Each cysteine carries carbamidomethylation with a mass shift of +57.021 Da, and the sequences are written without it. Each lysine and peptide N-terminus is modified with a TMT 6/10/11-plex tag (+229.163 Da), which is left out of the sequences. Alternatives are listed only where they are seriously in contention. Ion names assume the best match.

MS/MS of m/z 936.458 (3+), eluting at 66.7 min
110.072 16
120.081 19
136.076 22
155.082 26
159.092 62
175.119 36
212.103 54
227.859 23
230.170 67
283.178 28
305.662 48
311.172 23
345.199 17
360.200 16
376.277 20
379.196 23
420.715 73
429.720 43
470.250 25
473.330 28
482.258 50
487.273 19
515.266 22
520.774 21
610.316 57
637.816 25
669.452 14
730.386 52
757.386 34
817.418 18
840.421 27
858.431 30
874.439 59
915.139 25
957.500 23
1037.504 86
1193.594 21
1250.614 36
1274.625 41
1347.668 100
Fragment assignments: 175.119 (y_1 +R); 730.386 (y_7); 817.418 (y_8 +S); 874.439 (y_9 +G); 1037.504 (y_10 +Y); 1193.594 (y_12 +GV); 1250.614 (y_13 +G); 1347.668 (y_14 +P); 345.199 (b_1 +D); 482.258 (b_2 +H); 610.316 (b_3 +Q); 305.662 (b_3 2+); 757.386 (b_4 +F); 379.196 (b_4 2+); 858.431 (b_5 +T); 429.720 (b_5 2+); 957.500 (b_6 +V); 1274.625 (b_9 +TTD); 637.816 (b_9 2+); 840.421 (b_5-H2O); 420.715 (b_5-H2O 2+); 470.250 (b_6-H2O 2+); 520.774 (b_7-H2O 2+); 155.082 (int. PG); 212.103 (int. PGG); 311.172 (int. PGGV); 110.072 (immonium H); 120.081 (immonium F); 136.076 (immonium Y); 159.092 (immonium W); 230.170 (whole tag)
Putative peptide: DHQFTVTTDWPGGVYGSPTVNGSR, probability 0.99
Modifications: only the fixed ones
Chemical formula: C121[13C]4H184N33[15N]O40
Theoretical neutral mass: 2806.3514 Da
Protein: Sphingosine-1-phosphate lyase (Sply, Q9V7Y2)
Species: Drosophila melanogaster
Measured neutral mass: 2806.352 Da
Residues the ladder does not order: T7-D9, G13-V14, P18-S23

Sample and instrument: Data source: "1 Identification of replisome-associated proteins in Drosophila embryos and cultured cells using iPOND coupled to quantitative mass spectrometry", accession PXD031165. The sample material stems from Drosophila melanogaster. EdU pulse (about 10 min) or thymidine chase (30 min), formaldehyde fixation, click biotinylation, streptavidin capture; trypsin digestion, TMT10plex labelling, MudPIT LC-MS/MS on Exploris 480 (embryos) or Q Exactive HF (S2 cells), Proteome Discoverer search results. The sample: extract: iPOND streptavidin pull-down of EdU-labelled nascent chromatin; multiplexed conditions: EdU pulse and thymidine chase replicates. Digestion enzyme: trypsin. Fragmentation was done with HCD.